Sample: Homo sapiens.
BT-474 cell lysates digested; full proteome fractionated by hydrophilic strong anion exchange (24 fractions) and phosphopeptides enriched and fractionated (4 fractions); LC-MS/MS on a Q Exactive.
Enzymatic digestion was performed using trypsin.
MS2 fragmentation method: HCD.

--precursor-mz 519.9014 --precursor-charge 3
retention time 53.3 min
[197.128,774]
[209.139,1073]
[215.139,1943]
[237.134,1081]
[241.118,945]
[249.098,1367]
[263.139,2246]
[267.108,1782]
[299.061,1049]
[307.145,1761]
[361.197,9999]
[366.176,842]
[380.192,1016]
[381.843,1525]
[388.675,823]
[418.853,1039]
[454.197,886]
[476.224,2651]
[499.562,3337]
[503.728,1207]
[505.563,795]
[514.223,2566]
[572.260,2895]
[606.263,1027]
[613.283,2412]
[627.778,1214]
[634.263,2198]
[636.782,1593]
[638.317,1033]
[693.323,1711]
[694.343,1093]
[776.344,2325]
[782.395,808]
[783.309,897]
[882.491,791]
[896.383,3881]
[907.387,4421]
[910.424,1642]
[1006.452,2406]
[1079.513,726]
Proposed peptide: [+43.0058]-EIEHVMYHDWR, 0.99
Formula: C69H96N20O20S
Matched intensity: 64%
Organism: Homo sapiens
Observed mass: 1556.682 Da
Interpreted peaks:
  209.139 int. HV-28
  237.134 int. HV
  249.098 int. EH-18
  267.108 int. EH
  307.145 y4^2+
  361.197 y2
  366.176 int. EHV
  380.192 int. IEH
  381.843 y8^3+
  388.675 y5^2+
  454.197 y6^2+
  476.224 y3
  503.728 y7^2+
  514.223 precursor-17^3+
  572.260 y8^2+
  613.283 y4
  627.778 y9-18^2+
  636.782 y9^2+
  693.323 y10^2+
  776.344 y5
  907.387 y6
  1006.452 y7